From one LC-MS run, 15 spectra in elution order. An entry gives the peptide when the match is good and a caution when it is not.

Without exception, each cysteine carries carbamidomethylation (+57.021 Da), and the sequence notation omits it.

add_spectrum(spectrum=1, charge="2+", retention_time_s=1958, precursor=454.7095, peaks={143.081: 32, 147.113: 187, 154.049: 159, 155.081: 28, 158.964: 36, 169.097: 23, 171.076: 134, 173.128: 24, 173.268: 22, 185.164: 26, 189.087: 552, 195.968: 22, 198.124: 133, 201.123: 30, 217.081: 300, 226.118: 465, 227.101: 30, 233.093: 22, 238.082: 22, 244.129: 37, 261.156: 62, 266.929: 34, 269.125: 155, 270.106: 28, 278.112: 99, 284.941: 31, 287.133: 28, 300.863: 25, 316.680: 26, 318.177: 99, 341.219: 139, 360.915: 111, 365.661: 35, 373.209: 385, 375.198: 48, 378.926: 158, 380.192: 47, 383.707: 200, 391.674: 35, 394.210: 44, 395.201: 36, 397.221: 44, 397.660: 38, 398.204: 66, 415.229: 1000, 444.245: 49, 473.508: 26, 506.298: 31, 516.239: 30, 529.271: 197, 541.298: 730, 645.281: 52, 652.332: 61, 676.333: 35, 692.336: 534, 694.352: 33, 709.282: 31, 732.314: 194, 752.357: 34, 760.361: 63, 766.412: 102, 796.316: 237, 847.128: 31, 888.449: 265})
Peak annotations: 415.229 (y4), 189.087 (a2), 692.336 (y6), 217.081 (b2), 529.271 (y5), 147.113 (y1), 269.125 (internal-NPG), 318.177 (y3), 398.204 (y4-NH3), 261.156 (y2), 397.221 (y4-H2O), 244.129 (y2-NH3)
Peptide candidates:
* SEYNPGNK, probability 0.99
PTMs: none
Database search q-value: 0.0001

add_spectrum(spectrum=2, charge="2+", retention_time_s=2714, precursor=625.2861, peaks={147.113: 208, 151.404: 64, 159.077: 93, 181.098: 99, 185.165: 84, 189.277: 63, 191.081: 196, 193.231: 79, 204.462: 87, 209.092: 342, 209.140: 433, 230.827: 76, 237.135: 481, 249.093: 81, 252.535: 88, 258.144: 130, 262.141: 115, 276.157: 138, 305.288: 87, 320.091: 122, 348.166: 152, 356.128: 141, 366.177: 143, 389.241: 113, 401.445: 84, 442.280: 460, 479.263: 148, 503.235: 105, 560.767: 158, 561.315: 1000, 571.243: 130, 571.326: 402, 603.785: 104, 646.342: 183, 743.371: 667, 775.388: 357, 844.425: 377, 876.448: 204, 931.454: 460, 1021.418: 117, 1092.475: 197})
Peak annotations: 775.388 (y6), 209.092 (b2-H2O), 147.113 (y1), 646.342 (y5), 560.767 (y9(2+)), 356.128 (b3-H2O), 276.157 (y2), 258.144 (y2-H2O), 389.241 (y3), 503.235 (y8-H2O(2+))
Peptide candidates:
* EPM(ox)TEEQLEK, probability 0.99
PTMs: oxidation on M3
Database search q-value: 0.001

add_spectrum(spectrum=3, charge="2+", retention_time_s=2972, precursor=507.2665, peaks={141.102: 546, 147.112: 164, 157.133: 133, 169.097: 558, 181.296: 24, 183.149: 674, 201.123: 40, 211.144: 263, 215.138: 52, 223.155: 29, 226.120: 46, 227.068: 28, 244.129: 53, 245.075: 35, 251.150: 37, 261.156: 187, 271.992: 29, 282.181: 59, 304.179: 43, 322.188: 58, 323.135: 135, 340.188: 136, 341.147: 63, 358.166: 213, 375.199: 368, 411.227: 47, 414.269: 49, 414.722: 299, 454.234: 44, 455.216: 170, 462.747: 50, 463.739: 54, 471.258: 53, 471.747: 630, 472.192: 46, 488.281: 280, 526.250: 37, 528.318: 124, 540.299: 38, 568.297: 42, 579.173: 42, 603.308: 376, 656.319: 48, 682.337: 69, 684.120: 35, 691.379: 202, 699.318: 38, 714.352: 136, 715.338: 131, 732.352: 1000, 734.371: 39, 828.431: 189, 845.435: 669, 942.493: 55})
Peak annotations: 732.352 (y6), 183.149 (internal-PI-CO), 845.435 (y7), 471.747 (y8(2+)), 169.097 (b2), 141.102 (a2), 603.308 (y5), 375.199 (y3), 488.281 (y4), 211.144 (internal-PI), 261.156 (y2), 455.216 (internal-PIED), 147.112 (y1), 340.188 (internal-PIE), 682.337 (internal-PIEDIN), 282.181 (b3), 942.493 (y8), 244.129 (y2-NH3), 471.258 (y4-NH3), 462.747 (y8-H2O(2+)), 411.227 (b4), 568.297 (internal-PIEDI), 526.250 (b5), 245.075 (internal-ED), 227.068 (internal-ED-H2O)
Peptide candidates:
* APIEDINNK, probability 0.99
PTMs: none
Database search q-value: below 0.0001
Likely interfering peptide: AIHYNGPLK, charge 2, m/z 506.78; its peaks: 322.188 (b3), 414.269 (y4), 528.318 (y5), 656.319 (b6), 691.379 (y6), 828.431 (y7)

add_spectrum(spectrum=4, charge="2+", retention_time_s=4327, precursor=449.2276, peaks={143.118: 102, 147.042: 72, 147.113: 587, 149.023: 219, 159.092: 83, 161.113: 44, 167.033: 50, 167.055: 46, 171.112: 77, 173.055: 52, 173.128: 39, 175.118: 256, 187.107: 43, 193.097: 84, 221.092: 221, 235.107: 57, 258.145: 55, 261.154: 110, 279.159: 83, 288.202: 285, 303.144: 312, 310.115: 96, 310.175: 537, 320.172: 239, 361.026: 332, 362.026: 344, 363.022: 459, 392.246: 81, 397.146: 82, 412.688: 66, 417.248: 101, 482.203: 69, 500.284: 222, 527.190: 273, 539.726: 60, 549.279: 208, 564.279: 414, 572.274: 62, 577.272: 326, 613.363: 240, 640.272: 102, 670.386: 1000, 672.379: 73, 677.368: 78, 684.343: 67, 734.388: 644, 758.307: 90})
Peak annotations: 670.386 (y6-CH4SO), 734.388 (y6), 564.279 (y4), 288.202 (y2), 175.118 (y1), 613.363 (y5-CH4SO), 500.284 (y4-CH4SO), 221.092 (b2), 417.248 (y3), 193.097 (a2), 677.368 (y5)
Peptide candidates:
* YGLM(ox)ELR, probability 0.99
PTMs: oxidation on M4
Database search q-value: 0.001

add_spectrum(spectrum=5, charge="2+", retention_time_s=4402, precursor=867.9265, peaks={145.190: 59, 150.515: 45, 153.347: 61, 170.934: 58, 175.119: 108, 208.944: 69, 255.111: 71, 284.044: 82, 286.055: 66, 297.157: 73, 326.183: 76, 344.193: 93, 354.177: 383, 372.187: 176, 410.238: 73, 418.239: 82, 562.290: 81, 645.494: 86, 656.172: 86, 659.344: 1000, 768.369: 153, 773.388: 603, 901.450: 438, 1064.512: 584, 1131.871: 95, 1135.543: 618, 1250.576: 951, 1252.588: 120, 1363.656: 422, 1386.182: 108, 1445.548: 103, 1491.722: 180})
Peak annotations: 659.344 (y7), 1250.576 (y12), 1135.543 (y11), 773.388 (y8), 1064.512 (y10), 901.450 (y9), 1363.656 (y13), 354.177 (b5-H2O), 1491.722 (y15), 372.187 (b5), 175.119 (y1), 344.193 (a5), 418.239 (y4), 562.290 (y6)
Peptide candidates:
* GSVGAIDAYQNPGSATAR, probability 0.99
PTMs: none
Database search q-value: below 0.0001

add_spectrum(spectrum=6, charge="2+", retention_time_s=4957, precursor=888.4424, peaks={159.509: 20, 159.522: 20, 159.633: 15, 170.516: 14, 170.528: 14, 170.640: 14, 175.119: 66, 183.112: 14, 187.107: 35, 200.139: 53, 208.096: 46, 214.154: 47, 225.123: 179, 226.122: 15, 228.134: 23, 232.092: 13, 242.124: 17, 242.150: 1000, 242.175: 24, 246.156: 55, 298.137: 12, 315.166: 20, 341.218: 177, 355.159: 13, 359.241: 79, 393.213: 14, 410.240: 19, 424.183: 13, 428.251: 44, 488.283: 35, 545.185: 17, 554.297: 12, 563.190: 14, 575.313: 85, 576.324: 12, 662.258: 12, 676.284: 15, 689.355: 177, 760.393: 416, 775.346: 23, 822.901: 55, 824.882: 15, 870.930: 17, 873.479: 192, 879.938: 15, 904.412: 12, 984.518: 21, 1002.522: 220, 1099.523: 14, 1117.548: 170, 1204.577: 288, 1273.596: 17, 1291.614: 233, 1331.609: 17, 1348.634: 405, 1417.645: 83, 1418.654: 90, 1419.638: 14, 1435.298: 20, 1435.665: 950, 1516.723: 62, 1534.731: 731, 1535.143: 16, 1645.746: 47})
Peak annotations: 242.150 (b2), 1435.665 (y14), 1534.731 (y15), 760.393 (y7), 1348.634 (y13), 1204.577 (y11), 1291.614 (y12), 1002.522 (y9), 873.479 (y8), 225.123 (b2-NH3), 689.355 (y6), 341.218 (b3), 1117.548 (y10), 1418.654 (b14 isotope), 575.313 (y5), 1417.645 (b14), 359.241 (y3), 175.119 (y1), 1516.723 (y15-H2O), 246.156 (y2), 822.901 (y16-H2O(2+)), 200.139 (internal-QV-CO), 214.154 (a2), 428.251 (b4), 488.283 (y4), 187.107 (internal-VS), 228.134 (internal-QV), 984.518 (y9-H2O), 315.166 (internal-QVS), 410.240 (b4-H2O), 1331.609 (y13-NH3), 1273.596 (y12-H2O), 232.092 (internal-SGS), 554.297 (b6-H2O)
Peptide candidates:
* IQVSGSSDEIANSELAR, probability 0.70
* IQVSGSSDEIANSEIAR, probability 0.25
Mass alone cannot separate the I and L versions.

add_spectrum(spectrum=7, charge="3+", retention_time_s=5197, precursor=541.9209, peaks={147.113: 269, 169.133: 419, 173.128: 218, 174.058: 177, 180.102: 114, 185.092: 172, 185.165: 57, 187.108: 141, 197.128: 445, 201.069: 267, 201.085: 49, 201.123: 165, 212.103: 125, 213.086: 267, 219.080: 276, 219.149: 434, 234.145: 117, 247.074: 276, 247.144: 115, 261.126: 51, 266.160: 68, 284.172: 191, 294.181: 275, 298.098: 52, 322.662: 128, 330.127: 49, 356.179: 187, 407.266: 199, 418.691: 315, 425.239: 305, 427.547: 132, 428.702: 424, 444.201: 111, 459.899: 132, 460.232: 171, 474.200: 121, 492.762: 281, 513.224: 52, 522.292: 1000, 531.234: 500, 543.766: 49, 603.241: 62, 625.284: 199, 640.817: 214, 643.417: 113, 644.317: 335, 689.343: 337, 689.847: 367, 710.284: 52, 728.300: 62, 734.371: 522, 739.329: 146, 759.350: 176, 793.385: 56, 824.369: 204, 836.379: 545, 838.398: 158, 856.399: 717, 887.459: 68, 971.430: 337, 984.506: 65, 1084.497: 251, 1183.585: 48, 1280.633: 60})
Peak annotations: 522.292 (internal-PPVID), 856.399 (y7), 531.234 (y4), 428.702 (y7(2+)), 689.847 (y12(2+) isotope), 689.343 (y12(2+)), 971.430 (y8), 644.317 (y5), 425.239 (internal-PVID), 219.080 (a2), 247.074 (b2), 294.181 (internal-PPV), 147.113 (y1), 1084.497 (y9), 640.817 (y11(2+)), 407.266 (internal-PPVI), 284.172 (y2), 759.350 (y6), 460.232 (y12(3+) isotope), 739.329 (b13(2+)), 459.899 (y12(3+)), 427.547 (y11(3+)), 322.662 (y5(2+)), 444.201 (y3), 266.160 (y2-H2O), 1280.633 (y11), 513.224 (y4-H2O), 1183.585 (y10)
Peptide candidates:
* MDPPVIDPDLSCHK, probability 0.99
PTMs: only the fixed ones
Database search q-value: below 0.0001

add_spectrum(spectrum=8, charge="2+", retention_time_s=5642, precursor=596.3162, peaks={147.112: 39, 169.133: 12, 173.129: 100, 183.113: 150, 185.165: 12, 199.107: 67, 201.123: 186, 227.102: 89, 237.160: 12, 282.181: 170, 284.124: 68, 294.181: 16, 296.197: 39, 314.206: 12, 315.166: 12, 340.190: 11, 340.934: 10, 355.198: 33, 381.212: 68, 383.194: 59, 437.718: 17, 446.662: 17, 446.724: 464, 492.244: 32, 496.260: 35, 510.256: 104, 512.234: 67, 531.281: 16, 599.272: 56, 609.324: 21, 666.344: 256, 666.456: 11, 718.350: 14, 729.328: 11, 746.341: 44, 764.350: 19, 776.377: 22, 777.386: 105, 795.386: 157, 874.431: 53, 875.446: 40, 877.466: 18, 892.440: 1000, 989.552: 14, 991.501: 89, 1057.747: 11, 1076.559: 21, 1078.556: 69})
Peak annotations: 892.440 (y8), 446.724 (y8(2+)), 666.344 (y6), 201.123 (b2), 282.181 (b3-H2O), 795.386 (y7), 183.113 (b2-H2O), 510.256 (y4), 173.129 (a2), 227.102 (internal-PE), 991.501 (y9), 381.212 (y3), 284.124 (internal-PEG), 512.234 (internal-PEGVE), 199.107 (internal-PE-CO), 383.194 (internal-VPEG), 874.431 (y8-H2O), 147.112 (y1), 496.260 (y9(2+)), 492.244 (y4-H2O), 609.324 (y5), 437.718 (y8-H2O(2+)), 294.181 (y2)
Peptide candidates:
* ISVPEGVESFK, probability 0.99
PTMs: none
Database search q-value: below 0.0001

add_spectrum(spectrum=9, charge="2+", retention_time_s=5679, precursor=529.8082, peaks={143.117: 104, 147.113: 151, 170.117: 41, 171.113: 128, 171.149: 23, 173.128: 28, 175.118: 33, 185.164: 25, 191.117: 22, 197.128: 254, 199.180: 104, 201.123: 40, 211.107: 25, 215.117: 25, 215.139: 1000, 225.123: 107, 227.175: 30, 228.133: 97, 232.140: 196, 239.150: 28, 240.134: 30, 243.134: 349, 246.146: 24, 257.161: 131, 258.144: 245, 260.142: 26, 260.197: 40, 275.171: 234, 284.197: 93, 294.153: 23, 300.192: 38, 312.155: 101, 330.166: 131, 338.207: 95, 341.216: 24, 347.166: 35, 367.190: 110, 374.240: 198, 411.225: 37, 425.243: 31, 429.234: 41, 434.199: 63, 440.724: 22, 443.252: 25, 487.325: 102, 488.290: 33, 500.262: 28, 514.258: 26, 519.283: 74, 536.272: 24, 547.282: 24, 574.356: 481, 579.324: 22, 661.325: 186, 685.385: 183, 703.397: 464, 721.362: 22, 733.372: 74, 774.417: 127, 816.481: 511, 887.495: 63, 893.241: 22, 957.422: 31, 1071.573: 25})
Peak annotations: 215.139 (a2), 816.481 (y7), 574.356 (y5), 703.397 (y6), 243.134 (b2), 258.144 (y2-NH3), 275.171 (y2), 374.240 (y3), 147.113 (y1), 330.166 (internal-LES), 257.161 (y2-H2O), 225.123 (b2-H2O), 199.180 (internal-IL-CO), 487.325 (y4), 312.155 (internal-LES-H2O), 228.133 (internal-VQ), 338.207 (b3-H2O), 429.234 (internal-ESLV), 201.123 (internal-SL), 300.192 (internal-SLV), 227.175 (internal-IL), 173.128 (internal-SL-CO), 443.252 (internal-ILES), 341.216 (internal-LVQ)
Peptide candidates:
* EILESLVQK, probability 0.99
PTMs: none
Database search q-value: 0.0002

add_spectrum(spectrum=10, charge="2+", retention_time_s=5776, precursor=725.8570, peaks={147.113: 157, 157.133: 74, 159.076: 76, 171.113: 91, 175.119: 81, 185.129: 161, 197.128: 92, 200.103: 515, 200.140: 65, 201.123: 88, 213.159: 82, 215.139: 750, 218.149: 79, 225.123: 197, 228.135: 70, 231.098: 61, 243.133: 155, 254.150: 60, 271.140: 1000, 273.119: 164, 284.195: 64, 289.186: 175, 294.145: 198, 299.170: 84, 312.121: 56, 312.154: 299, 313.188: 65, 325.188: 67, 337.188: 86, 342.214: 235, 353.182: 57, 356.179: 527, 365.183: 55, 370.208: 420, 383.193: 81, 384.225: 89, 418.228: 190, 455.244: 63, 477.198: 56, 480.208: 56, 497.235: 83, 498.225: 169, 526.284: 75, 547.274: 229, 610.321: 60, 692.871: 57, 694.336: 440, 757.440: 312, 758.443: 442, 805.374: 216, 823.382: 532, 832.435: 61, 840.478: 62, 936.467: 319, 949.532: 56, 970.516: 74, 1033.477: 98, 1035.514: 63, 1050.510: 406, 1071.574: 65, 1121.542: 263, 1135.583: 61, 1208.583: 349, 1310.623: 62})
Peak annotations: 215.139 (a2), 823.382 (y7), 694.336 (y6), 1050.510 (y9), 1208.583 (y11), 936.467 (y8), 312.154 (b3-H2O), 1121.542 (y10), 547.274 (y5), 805.374 (y7-H2O), 225.123 (b2-H2O), 418.228 (y4), 289.186 (y3), 273.119 (internal-SAN), 147.113 (y1), 243.133 (b2), 1033.477 (b9), 201.123 (y2-NH3), 299.170 (internal-ANL), 497.235 (b5-H2O), 383.193 (b4-H2O), 218.149 (y2), 159.076 (internal-SA), 228.135 (internal-NL), 200.140 (y2-H2O), 610.321 (b6-H2O), 477.198 (internal-FEEA)
Peptide candidates:
* ELSANLEFEEAAK, probability 0.99
PTMs: none
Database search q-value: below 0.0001

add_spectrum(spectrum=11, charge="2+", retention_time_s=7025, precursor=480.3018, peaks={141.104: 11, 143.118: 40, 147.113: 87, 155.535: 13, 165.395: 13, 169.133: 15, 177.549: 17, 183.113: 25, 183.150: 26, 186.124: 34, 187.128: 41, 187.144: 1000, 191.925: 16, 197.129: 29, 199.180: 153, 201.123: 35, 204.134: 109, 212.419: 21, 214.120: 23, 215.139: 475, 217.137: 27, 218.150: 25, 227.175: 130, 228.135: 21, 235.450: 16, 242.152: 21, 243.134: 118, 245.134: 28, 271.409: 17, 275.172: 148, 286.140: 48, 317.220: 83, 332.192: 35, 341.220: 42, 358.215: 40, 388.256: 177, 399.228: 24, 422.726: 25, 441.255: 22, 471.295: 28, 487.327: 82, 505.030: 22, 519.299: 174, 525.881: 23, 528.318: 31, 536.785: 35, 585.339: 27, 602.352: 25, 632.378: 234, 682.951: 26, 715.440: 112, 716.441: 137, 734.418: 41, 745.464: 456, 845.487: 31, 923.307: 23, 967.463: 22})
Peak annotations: 187.144 (a2), 215.139 (b2), 745.464 (y7), 632.378 (y6), 388.256 (y4), 519.299 (y5), 199.180 (internal-LL-CO), 275.172 (y3), 227.175 (internal-LL), 147.113 (y1), 358.215 (internal-LLM), 201.123 (y2-NH3), 197.129 (b2-H2O), 245.134 (internal-LM), 471.295 (precursor-H2O(2+)), 217.137 (internal-LM-CO), 218.150 (y2), 242.152 (internal-LGA)
Peptide candidates:
* TLLLMLGAK, probability 0.99
PTMs: none
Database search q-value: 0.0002

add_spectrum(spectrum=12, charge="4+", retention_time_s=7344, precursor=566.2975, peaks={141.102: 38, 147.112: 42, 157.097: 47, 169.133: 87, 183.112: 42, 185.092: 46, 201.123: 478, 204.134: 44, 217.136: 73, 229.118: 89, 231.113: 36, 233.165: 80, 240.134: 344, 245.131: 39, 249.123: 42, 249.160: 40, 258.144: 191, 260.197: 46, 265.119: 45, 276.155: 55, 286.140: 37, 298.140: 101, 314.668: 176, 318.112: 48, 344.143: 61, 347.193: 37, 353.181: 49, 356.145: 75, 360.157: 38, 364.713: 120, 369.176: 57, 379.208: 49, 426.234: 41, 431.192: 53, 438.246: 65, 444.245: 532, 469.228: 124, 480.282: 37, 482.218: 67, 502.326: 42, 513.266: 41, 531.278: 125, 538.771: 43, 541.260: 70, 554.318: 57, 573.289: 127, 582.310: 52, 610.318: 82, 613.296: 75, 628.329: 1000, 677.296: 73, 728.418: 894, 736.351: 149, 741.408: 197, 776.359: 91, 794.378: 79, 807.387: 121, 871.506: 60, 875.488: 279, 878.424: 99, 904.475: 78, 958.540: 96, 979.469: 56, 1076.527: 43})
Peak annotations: 201.123 (a2), 736.351 (y6), 573.289 (y5), 807.387 (y7), 878.424 (y8), 229.118 (b2), 344.143 (b3), 979.469 (y9), 379.208 (y3), 538.771 (y10(2+)), 1076.527 (y10)
Peptide candidates:
* DLDLLRPIYSPTAAYGHFGR, probability 0.90
PTMs: none
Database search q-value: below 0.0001
Likely interfering peptide: LMDAVTYYLPSPAEK, charge 3, m/z 566.62; its peaks: 147.112 (y1), 245.131 (b2), 276.155 (y2), 347.193 (y3), 360.157 (b3), 431.192 (b4), 444.245 (y4), 531.278 (y5), 628.329 (y6), 741.408 (y7), 794.378 (b7), 904.475 (y8)

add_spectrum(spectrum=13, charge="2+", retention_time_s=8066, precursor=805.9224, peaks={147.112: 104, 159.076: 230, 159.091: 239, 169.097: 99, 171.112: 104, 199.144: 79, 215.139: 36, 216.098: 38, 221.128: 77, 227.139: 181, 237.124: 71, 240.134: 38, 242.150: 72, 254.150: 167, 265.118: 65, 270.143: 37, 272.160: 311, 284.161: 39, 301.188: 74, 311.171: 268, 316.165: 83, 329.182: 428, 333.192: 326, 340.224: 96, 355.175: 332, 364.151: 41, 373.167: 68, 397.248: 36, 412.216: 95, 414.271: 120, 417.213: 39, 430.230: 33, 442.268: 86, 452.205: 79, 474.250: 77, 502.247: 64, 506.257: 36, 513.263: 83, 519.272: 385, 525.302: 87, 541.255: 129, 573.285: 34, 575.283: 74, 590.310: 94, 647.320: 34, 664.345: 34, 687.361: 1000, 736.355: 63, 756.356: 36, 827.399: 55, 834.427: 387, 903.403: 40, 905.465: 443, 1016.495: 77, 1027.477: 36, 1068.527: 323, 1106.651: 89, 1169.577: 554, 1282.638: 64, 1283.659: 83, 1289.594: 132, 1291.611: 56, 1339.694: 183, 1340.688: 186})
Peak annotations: 687.361 (y5), 1169.577 (y9), 905.465 (y7), 329.182 (b4), 834.427 (y6), 519.272 (y3), 355.175 (internal-PAW), 333.192 (y2), 1068.527 (y8), 272.160 (b3), 311.171 (b4-H2O), 159.091 (immonium W), 159.076 (b2), 1340.688 (y11 isotope), 1339.694 (y11), 254.150 (b3-H2O), 541.255 (internal-PAWW), 414.271 (a5), 171.112 (internal-LG), 147.112 (y1), 169.097 (internal-PA), 590.310 (y4), 525.302 (b6-H2O), 442.268 (b5), 316.165 (y2-NH3), 301.188 (a4), 242.150 (internal-ALG), 237.124 (internal-TY-CO), 373.167 (internal-WW), 265.118 (internal-TY), 502.247 (y3-NH3), 215.139 (internal-LT), 573.285 (y4-NH3)
Peptide candidates:
* SALGLTYAFPAWWK, probability 0.99
PTMs: none
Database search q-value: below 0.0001

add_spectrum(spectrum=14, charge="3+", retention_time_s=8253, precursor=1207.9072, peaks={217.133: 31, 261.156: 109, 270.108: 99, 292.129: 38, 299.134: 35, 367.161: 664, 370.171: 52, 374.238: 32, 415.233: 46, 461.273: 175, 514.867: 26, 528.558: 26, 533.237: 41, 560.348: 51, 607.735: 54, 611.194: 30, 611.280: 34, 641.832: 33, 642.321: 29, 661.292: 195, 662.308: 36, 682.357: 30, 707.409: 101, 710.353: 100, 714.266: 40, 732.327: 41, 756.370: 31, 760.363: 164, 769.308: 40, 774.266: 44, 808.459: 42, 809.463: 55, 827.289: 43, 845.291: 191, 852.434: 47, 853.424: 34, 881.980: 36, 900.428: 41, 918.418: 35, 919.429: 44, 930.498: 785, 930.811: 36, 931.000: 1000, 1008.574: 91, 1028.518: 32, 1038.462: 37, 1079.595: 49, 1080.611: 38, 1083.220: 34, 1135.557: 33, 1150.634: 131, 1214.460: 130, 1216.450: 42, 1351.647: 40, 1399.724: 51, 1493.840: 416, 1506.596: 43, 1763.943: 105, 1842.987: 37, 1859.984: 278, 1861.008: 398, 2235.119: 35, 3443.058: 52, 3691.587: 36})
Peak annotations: 931.000 (y18(2+) isotope), 930.498 (y18(2+)), 367.161 (internal-PPGD), 1493.840 (y14), 1859.984 (y18), 661.292 (internal-PSNAYQ), 845.291 (b8), 461.273 (y4), 1150.634 (y11), 1214.460 (b12), 261.156 (y2), 707.409 (y6), 270.108 (internal-PGD), 1008.574 (y9), 370.171 (internal-APSN), 560.348 (y5), 1079.595 (y10), 415.233 (internal-PFVA), 774.266 (b7), 827.289 (b8-H2O), 808.459 (y7), 533.237 (internal-PSNAY), 292.129 (internal-YQ), 1842.987 (y18-NH3), 881.980 (y17(2+)), 299.134 (internal-PSN), 611.280 (internal-PPGDPF), 374.238 (y3), 611.194 (b6)
Peptide candidates:
* MGGSMM(ox)YAPSNAYQVGTPPGDPFVAASLTFVSLNK, probability 0.35
* MGGSM(ox)MYAPSNAYQVGTPPGDPFVAASLTFVSLNK, probability 0.30
* M(ox)GGSMMYAPSNAYQVGTPPGDPFVAASLTFVSLNK, probability 0.20
Localization is not certain.

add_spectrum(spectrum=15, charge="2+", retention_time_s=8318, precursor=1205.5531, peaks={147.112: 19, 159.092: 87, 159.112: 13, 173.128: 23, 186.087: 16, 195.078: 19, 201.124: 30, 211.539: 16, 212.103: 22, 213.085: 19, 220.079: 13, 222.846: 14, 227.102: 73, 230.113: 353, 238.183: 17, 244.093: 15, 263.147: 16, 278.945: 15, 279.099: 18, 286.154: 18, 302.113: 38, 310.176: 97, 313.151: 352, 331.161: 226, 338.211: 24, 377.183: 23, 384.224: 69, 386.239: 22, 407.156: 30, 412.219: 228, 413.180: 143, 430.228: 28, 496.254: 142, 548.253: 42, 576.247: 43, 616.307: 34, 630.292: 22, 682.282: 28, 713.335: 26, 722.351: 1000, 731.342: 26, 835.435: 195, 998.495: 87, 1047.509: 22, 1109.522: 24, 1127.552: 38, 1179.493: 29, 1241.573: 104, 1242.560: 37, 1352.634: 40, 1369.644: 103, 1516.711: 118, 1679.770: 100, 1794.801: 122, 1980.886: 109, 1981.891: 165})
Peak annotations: 722.351 (y5), 230.113 (b2), 313.151 (b3-H2O), 412.219 (b4-H2O), 331.161 (b3), 835.435 (y6), 1981.891 (y14 isotope), 413.180 (internal-PEW), 496.254 (y3), 1794.801 (y13), 1516.711 (y11), 1980.886 (y14), 1241.573 (y9), 1369.644 (y10), 1679.770 (y12), 310.176 (y2), 159.092 (immonium W), 998.495 (y7), 227.102 (internal-PE), 576.247 (internal-PEWY), 1352.634 (y10-NH3), 1127.552 (y8), 302.113 (internal-WD), 616.307 (b5), 407.156 (internal-NEY), 201.124 (internal-TV), 430.228 (b4), 731.342 (b6), 713.335 (b6-H2O), 1109.522 (y8-H2O), 173.128 (internal-TV-CO), 212.103 (b2-H2O), 213.085 (b2-NH3), 147.112 (y1), 286.154 (internal-VW), 279.099 (internal-DY), 244.093 (internal-NE)
Peptide candidates:
* TQTVWDYFQNEYLPEWYK, probability 0.99
PTMs: none
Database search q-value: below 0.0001

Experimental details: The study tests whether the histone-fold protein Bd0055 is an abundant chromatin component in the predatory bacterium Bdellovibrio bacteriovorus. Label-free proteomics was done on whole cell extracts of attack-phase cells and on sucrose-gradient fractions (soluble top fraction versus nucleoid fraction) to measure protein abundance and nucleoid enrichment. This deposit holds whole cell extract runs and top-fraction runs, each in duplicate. Conditions of this sample: organism: Bdellovibrio bacteriovorus; material: cells; extract: whole cell extract; method: Q Exactive, HCD, 120 min gradient. Protease for the digest: trypsin. Fragmentation mode: HCD.